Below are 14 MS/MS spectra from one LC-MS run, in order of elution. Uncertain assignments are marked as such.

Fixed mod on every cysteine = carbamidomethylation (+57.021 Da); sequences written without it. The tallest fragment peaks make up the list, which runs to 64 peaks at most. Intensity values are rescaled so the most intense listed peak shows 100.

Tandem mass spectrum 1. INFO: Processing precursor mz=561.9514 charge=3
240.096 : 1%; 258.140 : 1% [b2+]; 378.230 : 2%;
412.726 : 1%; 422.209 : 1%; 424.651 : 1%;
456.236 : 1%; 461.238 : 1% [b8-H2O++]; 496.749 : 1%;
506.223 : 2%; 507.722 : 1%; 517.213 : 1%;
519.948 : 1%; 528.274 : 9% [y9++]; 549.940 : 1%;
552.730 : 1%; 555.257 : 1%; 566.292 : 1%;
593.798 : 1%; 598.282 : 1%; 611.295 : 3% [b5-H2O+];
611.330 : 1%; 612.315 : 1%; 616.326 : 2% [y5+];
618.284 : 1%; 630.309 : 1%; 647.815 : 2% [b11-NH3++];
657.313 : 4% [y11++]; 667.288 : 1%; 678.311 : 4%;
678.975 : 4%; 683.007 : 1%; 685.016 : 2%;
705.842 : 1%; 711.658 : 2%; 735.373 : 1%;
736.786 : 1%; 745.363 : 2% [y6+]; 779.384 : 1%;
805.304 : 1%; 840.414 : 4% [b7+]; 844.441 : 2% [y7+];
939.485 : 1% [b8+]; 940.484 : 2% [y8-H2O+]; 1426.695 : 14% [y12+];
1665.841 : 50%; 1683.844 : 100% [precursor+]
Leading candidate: EKLEEPNVEDKPEK
Match probability: 0.90
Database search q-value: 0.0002 | Residues the ladder does not order: E1-K2, P6-N7, D10-K14

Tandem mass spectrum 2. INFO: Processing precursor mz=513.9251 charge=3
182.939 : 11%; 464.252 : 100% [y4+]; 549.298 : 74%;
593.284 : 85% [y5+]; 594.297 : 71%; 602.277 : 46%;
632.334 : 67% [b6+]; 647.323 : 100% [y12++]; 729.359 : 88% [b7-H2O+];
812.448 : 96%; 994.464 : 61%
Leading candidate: FVAKEGDTVEPGYK
Match probability: 0.90
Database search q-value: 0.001 | Residues the ladder does not order: F1-V2, A3-G6, D7-V9, P11-K14

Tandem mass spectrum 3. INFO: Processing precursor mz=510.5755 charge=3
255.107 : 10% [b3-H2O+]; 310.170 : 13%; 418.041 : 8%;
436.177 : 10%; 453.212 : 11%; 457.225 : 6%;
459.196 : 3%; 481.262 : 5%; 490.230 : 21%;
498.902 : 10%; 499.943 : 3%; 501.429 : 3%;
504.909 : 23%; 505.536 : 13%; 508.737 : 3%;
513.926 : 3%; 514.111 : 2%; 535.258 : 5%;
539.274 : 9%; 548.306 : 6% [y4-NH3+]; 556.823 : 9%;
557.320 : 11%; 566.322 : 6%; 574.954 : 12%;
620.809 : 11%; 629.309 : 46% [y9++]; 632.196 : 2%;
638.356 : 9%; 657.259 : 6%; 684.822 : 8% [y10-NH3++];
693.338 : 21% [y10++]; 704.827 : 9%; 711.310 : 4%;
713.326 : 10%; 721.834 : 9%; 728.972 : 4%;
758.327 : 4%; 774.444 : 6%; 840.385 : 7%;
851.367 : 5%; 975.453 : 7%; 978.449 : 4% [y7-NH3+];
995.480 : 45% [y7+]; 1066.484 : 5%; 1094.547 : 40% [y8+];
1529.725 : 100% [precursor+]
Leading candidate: SGQYVWEDHRPR
Match probability: 0.90
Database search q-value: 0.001 | Residues the ladder does not order: S1-G2, W6-R12

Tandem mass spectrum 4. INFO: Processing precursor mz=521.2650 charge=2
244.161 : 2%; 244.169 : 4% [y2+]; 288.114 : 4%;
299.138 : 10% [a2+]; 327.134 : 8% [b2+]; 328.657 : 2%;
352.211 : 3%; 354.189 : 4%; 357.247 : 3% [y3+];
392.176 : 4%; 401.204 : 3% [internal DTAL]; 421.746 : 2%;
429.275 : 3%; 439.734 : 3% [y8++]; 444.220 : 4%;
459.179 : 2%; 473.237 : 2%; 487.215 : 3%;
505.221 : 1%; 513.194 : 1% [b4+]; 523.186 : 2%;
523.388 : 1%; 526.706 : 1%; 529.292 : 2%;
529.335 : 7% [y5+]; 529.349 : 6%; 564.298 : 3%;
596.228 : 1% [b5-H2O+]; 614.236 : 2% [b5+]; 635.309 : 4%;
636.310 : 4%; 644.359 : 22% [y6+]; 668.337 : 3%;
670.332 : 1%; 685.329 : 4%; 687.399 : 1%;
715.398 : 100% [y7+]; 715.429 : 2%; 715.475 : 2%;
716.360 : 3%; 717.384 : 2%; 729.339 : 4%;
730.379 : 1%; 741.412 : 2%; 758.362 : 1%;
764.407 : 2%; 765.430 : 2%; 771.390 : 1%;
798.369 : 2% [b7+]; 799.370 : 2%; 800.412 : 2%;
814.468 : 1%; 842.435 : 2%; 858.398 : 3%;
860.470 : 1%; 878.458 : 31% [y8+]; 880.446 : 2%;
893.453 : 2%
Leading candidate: YYADTALPK
Match probability: 0.99
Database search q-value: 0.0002 | Residues the ladder does not order: P8-K9

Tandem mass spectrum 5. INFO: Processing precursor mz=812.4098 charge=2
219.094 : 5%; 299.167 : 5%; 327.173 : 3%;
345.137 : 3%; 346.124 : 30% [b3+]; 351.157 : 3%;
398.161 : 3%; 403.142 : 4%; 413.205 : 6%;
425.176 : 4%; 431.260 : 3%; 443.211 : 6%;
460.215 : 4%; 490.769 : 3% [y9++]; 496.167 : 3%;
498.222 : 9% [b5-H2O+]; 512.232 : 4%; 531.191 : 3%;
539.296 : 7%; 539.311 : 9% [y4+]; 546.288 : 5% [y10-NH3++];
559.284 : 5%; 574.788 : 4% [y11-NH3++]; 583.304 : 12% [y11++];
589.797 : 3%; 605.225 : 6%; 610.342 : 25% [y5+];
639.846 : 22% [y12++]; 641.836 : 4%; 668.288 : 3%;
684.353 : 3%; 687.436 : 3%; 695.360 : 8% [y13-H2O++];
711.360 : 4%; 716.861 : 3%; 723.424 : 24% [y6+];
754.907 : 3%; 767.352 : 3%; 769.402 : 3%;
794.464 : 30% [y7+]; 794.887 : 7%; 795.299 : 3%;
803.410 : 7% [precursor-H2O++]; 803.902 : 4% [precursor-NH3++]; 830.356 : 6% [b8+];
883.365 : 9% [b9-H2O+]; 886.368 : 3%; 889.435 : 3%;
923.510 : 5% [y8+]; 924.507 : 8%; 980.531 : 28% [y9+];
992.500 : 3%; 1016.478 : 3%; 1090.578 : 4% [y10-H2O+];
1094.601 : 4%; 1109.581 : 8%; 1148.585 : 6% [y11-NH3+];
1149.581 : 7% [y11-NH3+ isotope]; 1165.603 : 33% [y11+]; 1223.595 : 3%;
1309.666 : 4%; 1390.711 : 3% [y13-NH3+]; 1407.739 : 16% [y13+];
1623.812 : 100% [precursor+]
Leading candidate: SEELGQGEAIAHNLR
Match probability: 0.99
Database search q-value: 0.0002 | Residues the ladder does not order: S1-E2, G5-Q6, H12-R15

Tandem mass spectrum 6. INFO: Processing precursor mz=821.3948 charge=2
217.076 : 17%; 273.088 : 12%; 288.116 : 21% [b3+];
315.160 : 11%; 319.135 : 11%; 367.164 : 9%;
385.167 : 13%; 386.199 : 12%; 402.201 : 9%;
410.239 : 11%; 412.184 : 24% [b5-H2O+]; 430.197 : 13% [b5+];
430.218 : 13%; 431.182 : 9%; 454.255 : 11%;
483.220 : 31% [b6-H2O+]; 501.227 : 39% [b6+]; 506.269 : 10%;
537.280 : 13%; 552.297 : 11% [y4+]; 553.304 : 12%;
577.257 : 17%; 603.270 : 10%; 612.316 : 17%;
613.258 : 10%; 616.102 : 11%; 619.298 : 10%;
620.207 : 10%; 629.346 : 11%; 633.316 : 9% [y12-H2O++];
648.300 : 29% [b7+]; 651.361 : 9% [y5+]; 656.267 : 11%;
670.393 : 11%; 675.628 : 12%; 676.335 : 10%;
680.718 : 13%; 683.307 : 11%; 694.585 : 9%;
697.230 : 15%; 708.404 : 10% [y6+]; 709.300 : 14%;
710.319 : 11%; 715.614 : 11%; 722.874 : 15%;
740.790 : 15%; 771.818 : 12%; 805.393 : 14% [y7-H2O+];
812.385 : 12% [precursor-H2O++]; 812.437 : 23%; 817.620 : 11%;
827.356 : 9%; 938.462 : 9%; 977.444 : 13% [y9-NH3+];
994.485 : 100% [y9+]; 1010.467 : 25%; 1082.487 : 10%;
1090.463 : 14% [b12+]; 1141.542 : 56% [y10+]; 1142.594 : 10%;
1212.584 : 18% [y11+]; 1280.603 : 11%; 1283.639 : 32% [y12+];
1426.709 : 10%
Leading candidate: SEAAAAFGNDGVYLEK
Match probability: 0.99
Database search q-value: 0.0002 | Residues the ladder does not order: S1-A3, G8-D10, Y13-K16

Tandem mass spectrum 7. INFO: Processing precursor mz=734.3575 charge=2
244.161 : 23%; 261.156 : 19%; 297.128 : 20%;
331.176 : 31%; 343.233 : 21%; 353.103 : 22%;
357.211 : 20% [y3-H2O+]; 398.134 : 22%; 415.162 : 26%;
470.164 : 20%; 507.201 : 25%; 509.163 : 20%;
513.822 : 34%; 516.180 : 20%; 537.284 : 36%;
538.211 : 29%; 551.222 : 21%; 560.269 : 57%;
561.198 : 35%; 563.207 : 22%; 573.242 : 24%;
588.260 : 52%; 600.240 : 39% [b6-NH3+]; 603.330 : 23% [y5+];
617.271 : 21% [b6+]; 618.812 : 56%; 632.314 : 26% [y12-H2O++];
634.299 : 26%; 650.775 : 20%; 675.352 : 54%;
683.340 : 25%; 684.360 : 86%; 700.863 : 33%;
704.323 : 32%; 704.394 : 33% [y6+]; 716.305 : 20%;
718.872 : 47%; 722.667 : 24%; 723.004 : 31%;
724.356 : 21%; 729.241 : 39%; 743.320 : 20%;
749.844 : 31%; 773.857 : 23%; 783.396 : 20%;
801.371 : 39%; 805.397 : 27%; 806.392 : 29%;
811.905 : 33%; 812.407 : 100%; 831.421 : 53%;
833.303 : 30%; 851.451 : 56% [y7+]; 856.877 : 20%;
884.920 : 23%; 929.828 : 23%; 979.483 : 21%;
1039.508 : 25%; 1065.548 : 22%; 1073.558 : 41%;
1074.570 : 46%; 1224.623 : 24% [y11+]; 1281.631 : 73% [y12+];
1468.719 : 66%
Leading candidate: WGGSTQFTVEEVK
Match probability: 0.90
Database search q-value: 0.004 | Residues the ladder does not order: G3-Q6, V9-K13
Probably mixed in: QDGNYGESIYGGKFPDEVPK/3 at m/z 734.01, with y3+ at 343.233; y6+ at 684.360; y7+ at 831.421; y10+ at 1073.558

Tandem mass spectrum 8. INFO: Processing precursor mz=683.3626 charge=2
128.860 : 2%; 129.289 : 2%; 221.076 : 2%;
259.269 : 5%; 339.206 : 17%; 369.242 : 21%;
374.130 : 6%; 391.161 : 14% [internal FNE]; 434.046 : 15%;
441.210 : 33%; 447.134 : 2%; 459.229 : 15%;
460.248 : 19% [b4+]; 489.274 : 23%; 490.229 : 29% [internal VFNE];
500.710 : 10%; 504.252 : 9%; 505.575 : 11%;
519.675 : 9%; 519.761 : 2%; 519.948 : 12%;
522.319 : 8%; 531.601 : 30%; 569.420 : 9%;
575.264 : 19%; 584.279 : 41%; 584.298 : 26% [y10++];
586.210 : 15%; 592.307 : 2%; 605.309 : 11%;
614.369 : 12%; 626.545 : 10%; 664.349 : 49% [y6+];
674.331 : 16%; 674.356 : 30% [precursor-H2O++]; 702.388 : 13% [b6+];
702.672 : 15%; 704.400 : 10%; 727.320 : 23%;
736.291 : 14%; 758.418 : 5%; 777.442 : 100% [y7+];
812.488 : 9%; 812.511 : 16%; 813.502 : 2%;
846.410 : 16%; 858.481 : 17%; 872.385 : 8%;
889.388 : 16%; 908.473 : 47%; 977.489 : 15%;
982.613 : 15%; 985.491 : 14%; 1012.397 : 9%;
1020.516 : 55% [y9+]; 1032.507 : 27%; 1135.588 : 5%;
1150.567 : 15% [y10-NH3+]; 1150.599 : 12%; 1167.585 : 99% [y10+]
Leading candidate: VVFNEITESSIK
Match probability: 0.90
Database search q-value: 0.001 | Residues the ladder does not order: T7-K12

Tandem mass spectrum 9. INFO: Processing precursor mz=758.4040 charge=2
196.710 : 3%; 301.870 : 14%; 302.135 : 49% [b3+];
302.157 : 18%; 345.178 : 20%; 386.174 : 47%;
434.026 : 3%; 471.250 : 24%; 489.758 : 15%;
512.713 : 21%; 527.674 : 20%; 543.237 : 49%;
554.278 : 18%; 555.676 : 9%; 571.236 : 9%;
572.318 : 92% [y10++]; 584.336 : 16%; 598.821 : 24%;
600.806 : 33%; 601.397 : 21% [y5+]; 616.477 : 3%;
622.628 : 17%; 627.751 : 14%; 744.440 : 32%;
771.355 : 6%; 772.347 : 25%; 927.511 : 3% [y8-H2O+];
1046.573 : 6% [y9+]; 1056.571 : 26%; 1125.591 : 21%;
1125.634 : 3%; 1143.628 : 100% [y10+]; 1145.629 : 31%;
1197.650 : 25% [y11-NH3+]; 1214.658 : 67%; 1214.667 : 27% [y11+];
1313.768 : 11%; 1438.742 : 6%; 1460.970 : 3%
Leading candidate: SDVAPTSQELDLLK
Match probability: 0.90
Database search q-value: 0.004 | Residues the ladder does not order: S1-V3, T6-E9, L10-K14

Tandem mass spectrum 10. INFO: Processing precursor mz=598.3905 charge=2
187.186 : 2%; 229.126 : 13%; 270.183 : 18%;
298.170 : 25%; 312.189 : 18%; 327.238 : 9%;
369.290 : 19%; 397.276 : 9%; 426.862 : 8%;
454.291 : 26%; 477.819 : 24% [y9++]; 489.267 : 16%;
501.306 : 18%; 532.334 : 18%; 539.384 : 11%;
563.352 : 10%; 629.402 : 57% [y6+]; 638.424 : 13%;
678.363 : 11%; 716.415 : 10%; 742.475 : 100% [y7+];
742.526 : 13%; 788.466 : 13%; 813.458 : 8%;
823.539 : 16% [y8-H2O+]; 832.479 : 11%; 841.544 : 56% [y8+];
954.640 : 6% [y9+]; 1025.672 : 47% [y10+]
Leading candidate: AVALVLPSLKGK
Match probability: 0.90
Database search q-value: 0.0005 | Residues the ladder does not order: A1-V2, P7-K12

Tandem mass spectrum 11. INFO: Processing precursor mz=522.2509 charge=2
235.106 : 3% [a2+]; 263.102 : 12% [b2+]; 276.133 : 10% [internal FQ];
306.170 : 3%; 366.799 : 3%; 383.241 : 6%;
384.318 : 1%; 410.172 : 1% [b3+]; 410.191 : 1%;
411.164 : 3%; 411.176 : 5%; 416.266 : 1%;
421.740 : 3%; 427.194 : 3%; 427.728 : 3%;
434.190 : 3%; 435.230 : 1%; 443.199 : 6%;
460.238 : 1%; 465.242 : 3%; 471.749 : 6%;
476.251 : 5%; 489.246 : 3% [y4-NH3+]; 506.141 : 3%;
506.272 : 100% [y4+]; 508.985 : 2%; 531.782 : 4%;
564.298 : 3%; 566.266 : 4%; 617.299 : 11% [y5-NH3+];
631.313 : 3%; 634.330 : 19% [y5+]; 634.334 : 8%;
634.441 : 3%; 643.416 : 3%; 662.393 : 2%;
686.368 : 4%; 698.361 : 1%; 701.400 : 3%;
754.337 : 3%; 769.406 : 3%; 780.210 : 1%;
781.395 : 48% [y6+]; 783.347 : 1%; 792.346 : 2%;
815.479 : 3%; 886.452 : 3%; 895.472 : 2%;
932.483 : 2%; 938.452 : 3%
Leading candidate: DFFQPSFR
Match probability: 0.90
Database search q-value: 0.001 | Residues the ladder does not order: D1-F2, P5-R8

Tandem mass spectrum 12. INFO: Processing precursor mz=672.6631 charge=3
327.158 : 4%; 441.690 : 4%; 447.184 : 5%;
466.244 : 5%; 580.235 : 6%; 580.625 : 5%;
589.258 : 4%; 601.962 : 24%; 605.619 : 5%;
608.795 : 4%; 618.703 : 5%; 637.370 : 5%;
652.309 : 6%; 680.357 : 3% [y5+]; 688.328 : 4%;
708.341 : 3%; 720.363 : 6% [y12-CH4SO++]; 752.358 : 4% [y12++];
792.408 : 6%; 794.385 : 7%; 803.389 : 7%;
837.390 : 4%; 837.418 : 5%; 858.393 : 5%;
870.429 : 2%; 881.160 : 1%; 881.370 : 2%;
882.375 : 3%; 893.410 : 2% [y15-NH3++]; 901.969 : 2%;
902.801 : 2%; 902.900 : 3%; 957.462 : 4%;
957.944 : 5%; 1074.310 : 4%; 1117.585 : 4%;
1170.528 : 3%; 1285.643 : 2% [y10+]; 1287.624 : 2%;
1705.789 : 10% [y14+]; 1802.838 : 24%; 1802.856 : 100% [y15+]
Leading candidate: NVPTTM[Oxidation]AAYEIEEEFKK
Match probability: 0.80

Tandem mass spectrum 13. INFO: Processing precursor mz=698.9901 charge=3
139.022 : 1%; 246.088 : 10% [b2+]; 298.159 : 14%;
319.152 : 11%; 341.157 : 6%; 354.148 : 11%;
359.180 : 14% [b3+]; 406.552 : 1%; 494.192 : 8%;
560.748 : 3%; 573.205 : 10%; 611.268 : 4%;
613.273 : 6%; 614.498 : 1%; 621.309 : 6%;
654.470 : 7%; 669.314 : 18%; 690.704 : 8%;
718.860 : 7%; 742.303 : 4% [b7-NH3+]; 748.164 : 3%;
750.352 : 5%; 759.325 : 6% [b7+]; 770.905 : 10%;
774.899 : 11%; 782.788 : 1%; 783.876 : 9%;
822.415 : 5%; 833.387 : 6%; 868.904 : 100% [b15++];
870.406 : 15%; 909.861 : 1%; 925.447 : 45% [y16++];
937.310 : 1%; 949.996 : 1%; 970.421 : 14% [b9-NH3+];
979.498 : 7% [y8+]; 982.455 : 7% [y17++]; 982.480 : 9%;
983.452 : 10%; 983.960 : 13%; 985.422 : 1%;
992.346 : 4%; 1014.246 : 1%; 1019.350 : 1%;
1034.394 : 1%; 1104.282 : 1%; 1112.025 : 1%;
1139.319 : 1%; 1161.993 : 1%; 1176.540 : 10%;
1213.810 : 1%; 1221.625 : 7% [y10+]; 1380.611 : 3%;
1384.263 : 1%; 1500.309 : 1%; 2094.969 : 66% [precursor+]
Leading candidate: MNLGDEVDLEDYVSRPDK
Match probability: 0.90
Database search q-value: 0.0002 | Residues the ladder does not order: G4-V7, L9-E10, D11-R15, P16-K18

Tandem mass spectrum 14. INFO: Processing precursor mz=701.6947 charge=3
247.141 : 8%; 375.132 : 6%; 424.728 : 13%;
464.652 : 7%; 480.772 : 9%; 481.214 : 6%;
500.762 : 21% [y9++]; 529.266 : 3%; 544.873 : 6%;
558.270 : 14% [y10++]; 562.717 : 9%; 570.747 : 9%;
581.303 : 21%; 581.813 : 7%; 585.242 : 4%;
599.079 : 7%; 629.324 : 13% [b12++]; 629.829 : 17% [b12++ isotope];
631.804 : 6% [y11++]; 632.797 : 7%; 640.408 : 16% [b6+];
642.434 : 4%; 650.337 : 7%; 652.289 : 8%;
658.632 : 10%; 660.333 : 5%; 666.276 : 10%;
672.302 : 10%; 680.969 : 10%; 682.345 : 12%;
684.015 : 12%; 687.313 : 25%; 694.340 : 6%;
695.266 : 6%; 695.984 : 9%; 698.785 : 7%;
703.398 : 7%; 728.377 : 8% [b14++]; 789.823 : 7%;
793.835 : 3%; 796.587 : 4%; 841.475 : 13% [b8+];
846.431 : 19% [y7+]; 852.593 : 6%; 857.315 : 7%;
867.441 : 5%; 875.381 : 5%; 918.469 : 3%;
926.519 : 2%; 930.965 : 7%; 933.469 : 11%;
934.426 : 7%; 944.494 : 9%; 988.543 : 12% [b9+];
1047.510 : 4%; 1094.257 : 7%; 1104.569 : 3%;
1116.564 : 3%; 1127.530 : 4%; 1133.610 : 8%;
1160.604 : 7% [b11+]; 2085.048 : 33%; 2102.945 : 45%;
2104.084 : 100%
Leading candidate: IGDKLLNSFDGPPTFEQPK
Match probability: 0.90
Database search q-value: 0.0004 | Residues the ladder does not order: I1-L6, N7-S8, P13-T14, F15-K19

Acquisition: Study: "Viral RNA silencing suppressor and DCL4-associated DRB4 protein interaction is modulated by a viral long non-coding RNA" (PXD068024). Sample from Nicotiana benthamiana. Agroinfiltrated leaves; biotin 200 µM for 6 h; RIPA lysis, desalting, streptavidin bead enrichment, on-bead trypsin digestion; nanoElute 2 with timsTOF Pro 2, DDA. Anti-Flag immunoprecipitation runs on Q Exactive Plus. Conditions of this sample: material: leaf; treatment: TurboID-EYFP-p14 (bait); extract: streptavidin enrichment of biotinylated proteins; dose: 200 µM biotin; time: 40 h post-infiltration plus 6 h biotin; method: timsTOF Pro 2, DDA. Proteins were cut into peptides with trypsin.